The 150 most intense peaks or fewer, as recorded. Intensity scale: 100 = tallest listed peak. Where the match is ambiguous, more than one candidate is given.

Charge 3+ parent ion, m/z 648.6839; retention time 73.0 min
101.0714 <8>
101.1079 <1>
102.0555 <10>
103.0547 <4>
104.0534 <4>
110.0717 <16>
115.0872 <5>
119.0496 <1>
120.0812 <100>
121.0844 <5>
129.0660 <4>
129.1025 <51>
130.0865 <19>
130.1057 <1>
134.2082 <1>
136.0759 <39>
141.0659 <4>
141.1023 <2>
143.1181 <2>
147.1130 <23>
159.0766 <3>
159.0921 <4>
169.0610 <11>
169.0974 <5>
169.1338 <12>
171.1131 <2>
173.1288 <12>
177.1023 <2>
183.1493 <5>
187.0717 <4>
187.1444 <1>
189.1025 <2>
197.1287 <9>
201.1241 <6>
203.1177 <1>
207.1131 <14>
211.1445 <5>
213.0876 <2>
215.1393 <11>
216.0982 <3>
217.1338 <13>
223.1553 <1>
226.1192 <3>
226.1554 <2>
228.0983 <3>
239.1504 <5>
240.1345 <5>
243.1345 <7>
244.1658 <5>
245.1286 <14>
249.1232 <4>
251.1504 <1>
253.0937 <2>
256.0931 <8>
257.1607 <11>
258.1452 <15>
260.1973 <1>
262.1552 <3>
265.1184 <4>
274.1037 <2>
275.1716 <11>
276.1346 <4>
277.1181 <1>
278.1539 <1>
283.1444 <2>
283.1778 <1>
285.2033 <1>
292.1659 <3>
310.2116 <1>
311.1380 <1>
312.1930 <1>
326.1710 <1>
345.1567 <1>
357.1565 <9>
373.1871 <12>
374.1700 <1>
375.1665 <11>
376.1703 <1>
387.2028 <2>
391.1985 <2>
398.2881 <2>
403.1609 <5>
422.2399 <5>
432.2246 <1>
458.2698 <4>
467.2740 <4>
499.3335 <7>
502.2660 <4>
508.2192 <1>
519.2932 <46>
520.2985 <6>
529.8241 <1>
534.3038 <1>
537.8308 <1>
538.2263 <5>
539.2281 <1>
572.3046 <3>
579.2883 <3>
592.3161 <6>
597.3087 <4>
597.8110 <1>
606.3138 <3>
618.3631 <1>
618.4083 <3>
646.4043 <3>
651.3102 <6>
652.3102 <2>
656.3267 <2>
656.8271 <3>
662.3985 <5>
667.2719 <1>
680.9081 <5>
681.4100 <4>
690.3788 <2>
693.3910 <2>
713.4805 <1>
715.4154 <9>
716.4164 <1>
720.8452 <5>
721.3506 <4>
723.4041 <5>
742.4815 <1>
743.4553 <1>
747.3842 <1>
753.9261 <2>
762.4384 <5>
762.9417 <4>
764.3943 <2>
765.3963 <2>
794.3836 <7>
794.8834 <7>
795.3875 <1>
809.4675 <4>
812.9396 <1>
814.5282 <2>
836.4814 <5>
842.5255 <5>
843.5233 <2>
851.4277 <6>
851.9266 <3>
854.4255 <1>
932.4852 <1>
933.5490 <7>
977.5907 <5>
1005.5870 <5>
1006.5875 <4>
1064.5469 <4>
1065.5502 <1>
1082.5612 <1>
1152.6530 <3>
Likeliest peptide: EGSFYTLRKFPVPFQK
Match confidence: 99%
Modifications: none; Formula: C94H138N22O23; Precursor error: -0.3 ppm; Explained intensity: 61%; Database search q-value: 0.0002; Precursor neutral mass: 1943.030 Da
Ion assignments:
101.0714: immonium Q
101.1079: immonium K
102.0555: a1+
120.0812: immonium F
121.0844: immonium F isotope
129.1025: y1-H2O+
130.0865: y1-NH3+
130.1057: y1-H2O+ isotope
136.0759: immonium Y
147.1130: y1+
159.0766: a2+
169.0610: b2-H2O+
169.1338: int PV-CO
187.0717: b2+
187.1444: int TL-CO
197.1287: int PV
215.1393: int TL
217.1338: int FP-CO
245.1286: int FP
256.0931: b3-H2O+
257.1607: y2-H2O+
258.1452: y2-NH3+
265.1184: int YT
274.1037: b3+
275.1716: y2+
276.1346: int FQ
283.1444: int FY-CO
285.2033: int RK
311.1380: int FY
373.1871: int PFQ
398.2881: int LRK
403.1609: b4-H2O+
422.2399: y3+
499.3335: int TLRK
502.2660: y4-NH3+
519.2932: y4+
520.2985: y4+ isotope
534.3038: int YTLR
606.3138: b10-H2O++
618.3631: y5+
667.2719: b6-H2O+
680.9081: y11++
681.4100: y11++ isotope
715.4154: y6+
716.4164: y6+ isotope
753.9261: y12-NH3++
762.4384: y12++
762.9417: y12++ isotope
1064.5469: b9-H2O+
1065.5502: b9-H2O+ isotope
1082.5612: b9+

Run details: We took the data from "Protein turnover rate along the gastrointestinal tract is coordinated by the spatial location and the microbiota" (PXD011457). The sample analysed here came from Mus musculus. Protein digestion was performed with trypsin. Fragmentation technique: HCD.